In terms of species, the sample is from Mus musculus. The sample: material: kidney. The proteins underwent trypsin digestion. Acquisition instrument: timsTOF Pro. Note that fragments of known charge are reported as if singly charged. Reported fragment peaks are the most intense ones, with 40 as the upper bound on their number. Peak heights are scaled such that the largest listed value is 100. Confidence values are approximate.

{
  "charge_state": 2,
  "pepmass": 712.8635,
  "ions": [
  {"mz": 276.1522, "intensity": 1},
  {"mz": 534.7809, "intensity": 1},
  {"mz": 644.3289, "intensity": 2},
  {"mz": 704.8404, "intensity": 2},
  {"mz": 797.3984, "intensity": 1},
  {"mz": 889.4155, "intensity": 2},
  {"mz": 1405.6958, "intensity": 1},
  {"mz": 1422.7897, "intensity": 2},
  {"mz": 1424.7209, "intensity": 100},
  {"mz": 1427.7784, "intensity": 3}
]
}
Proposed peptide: HQK[hydroxyisobutyryl]FFDLFEK (doubtful, 35%); something else (leaning, 65%)
Observed mass: 1423.712 Da
Matched peaks:
m/z 276.1522: y2
m/z 644.3289: y9(2+)
m/z 889.4155: b6
m/z 1424.7209: p